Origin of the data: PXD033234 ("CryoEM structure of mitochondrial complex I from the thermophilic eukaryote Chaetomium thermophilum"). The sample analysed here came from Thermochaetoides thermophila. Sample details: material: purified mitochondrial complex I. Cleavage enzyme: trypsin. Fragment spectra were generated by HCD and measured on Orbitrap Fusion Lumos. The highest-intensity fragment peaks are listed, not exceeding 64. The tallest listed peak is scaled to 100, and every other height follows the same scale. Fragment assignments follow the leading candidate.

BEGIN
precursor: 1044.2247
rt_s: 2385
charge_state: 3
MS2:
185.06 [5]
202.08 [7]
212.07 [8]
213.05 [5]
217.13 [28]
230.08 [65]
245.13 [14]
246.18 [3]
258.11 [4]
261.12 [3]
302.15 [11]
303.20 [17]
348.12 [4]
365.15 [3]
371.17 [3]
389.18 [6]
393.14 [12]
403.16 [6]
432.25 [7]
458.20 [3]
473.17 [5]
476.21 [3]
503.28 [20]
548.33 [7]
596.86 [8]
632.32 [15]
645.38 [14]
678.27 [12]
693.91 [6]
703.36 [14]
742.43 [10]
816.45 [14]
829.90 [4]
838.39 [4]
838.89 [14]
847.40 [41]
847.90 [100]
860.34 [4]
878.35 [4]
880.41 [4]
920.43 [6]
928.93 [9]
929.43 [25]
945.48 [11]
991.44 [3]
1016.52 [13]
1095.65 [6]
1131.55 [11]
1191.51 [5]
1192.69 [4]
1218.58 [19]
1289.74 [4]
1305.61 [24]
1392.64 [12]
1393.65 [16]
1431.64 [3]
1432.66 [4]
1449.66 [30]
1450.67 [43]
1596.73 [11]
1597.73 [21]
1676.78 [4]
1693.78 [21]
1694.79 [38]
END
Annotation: y11²⁺ = 548.33 | y12²⁺ = 596.86 | y13²⁺ = 645.38 | y14²⁺ = 693.91 | y15²⁺ = 742.43 | y11 = 1095.65 | y12 = 1192.69
Candidate peptides:
* AVEAGPTAAPSAPSAPSGGAPPPPPPPPGPPPVLK: 60%
Measured neutral mass: 3129.652 Da